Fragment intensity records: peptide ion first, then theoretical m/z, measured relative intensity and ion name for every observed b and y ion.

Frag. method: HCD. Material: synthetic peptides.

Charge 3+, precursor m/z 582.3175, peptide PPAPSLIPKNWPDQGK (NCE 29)
	676.403; 9999 (b7)
	544.273; 8598 (y5)
	563.319; 7402 (b6)
	535.275; 6298 (y9++)
	1069.542; 5497 (y9)
	740.401; 5097 (y13++)
	824.446; 4899 (y15++)
	844.395; 3798 (y7)
	730.352; 2900 (y6)
	332.193; 2800 (y3)
	266.150; 1999 (b3)
	707.380; 1899 (b13++)
	775.920; 1600 (y14++)
	204.134; 1200 (y2)
	508.300; 1200 (b10++)
	601.340; 1000 (b11++)
	901.551; 900 (b9)
	147.113; 800 (y1)
	450.235; 800 (b5)
	195.113; 700 (b2)
	447.220; 700 (y4)
	972.490; 700 (y8)
	1182.627; 400 (y10)
	486.749; 300 (y8++)
	591.817; 300 (y10++)
	691.875; 300 (y12++)
	422.701; 200 (y7++)
	771.409; 200 (b14++)
	799.920; 200 (b15++)
	1015.594; 200 (b10)
	365.680; 100 (y6++)

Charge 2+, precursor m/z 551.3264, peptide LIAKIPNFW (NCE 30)
	875.477; 9999 (y7)
	563.261; 9599 (y4)
	205.097; 7597 (y1)
	227.175; 5297 (b2)
	539.392; 3501 (b5)
	352.166; 3200 (y2)
	897.556; 2700 (b8)
	750.487; 2500 (b7)
	426.307; 1600 (b4)
	676.345; 1500 (y5)
	988.561; 1200 (y8)
	804.440; 900 (y6)
	298.213; 600 (b3)
	375.747; 200 (b7++)
	636.444; 200 (b6)
	466.208; 100 (y3)

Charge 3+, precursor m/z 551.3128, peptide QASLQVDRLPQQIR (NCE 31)
	626.860; 9999 (y10++)
	726.918; 9784 (y12++)
	562.830; 8725 (y9++)
	513.296; 2978 (y8++)
	683.402; 2766 (y11++)
	762.436; 2766 (y13++)
	455.783; 2340 (y7++)
	618.838; 2127 (b11++)
	641.373; 2127 (y5)
	175.119; 1277 (y1)
	200.103; 851 (b2)
	321.190; 638 (y5++)
	400.219; 425 (b4)
	416.262; 425 (y3)
	544.320; 425 (y4)

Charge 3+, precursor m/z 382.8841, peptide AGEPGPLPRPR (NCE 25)
	445.272; 9999 (y8++)
	538.304; 1400 (y10++)
	396.746; 1300 (y7++)
	129.066; 700 (b2)
	368.235; 500 (y6++)
	258.108; 400 (b3)
	509.793; 400 (y9++)
	525.326; 200 (y4)
	263.166; 100 (y4++)

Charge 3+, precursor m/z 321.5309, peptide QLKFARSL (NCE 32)
	446.272; 9999 (y4)
	593.341; 6201 (y5)
	375.235; 3899 (y3)
	219.134; 1000 (y2)
	132.102; 800 (y1)
	721.436; 800 (y6)
	416.245; 400 (b7++)
	361.221; 300 (y6++)
	372.729; 200 (b6++)
	297.174; 100 (y5++)
	588.350; 100 (b5)

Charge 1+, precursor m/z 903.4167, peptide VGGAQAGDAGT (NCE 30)
	484.251; 9999 (b6)
	656.300; 8534 (b8)
	413.214; 8266 (b5)
	285.156; 6801 (b4)
	727.337; 5068 (b9)
	541.273; 3601 (b7)
	491.210; 3332 (y6)
	619.268; 2800 (y7)
	214.119; 2267 (b3)
	784.358; 2267 (b10)

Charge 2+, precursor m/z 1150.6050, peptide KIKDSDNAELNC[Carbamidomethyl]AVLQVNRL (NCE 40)
	629.373; 9999 (y5)
	742.457; 8185 (y6)
	1186.636; 8185 (y10)
	501.314; 5455 (y4)
	1299.720; 5455 (y11)
	242.186; 5000 (b2)
	402.246; 4544 (y3)
	1072.593; 4544 (y9)
	841.525; 4092 (y7)
	912.562; 3182 (y8)
	288.203; 2727 (y2)
	370.281; 2272 (b3)
	687.367; 2272 (b6)
	1428.763; 1819 (y12)
	485.308; 1364 (b4)
	872.447; 1364 (b8)
	801.410; 909 (b7)
	1499.800; 909 (y13)

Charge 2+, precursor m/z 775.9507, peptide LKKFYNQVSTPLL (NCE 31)
	342.239; 9999 (y3)
	1209.663; 4199 (b10)
	1021.583; 1899 (b8)
	245.186; 1300 (y2)
	710.403; 1300 (b12++)
	443.286; 1100 (y4)
	242.186; 800 (b2)
	605.335; 700 (b10++)
	922.515; 700 (b7)
	1108.615; 700 (b9)
	680.413; 600 (b5)
	517.350; 500 (b4)
	653.861; 500 (b11++)
	794.456; 400 (b6)
	370.281; 300 (b3)
	1181.620; 300 (y10)
	1309.715; 300 (y11)
	132.102; 200 (y1)
	461.761; 200 (b7++)
	511.295; 200 (b8++)
	554.811; 200 (b9++)
	719.409; 200 (y12++)
	1419.799; 200 (b12)
	530.318; 100 (y5)
	757.445; 100 (y7)